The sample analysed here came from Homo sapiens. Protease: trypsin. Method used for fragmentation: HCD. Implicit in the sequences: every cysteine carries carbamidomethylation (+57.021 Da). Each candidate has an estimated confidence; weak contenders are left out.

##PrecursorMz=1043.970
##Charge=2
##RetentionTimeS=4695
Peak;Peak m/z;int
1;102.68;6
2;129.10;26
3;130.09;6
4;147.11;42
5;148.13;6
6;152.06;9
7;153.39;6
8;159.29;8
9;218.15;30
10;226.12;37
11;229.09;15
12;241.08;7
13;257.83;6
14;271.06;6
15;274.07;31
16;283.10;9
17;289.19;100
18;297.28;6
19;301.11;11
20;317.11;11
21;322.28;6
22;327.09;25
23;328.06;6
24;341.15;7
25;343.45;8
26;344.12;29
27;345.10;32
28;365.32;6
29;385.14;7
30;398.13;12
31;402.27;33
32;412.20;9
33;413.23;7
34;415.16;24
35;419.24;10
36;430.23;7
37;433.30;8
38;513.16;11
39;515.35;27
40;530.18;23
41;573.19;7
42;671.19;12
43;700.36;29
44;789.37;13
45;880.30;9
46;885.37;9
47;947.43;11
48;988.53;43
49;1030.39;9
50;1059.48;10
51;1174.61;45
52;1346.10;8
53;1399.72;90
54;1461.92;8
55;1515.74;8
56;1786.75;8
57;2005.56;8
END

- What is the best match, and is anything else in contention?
  [Carbamyl]-DDANNDPQWSEEQLIAAK
How sure: high, 99%

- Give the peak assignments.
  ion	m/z
y3	289.19
y12	1399.72
y10	1174.61
y9	988.53
y1	147.11
int(PQ)	226.12
y4	402.27
b3	345.10
b2	274.07
y2	218.15
y12^2	700.36
int(NND)	344.12
y5	515.35
y1-18	129.10
b3-18	327.09
int(DANN)	415.16
int(NN)	229.09
b6-17	671.19
int(DAN)	301.11
a3	317.11
int(PQW)	412.20
b5	573.19
int(DPQ)	341.15
y1-17	130.09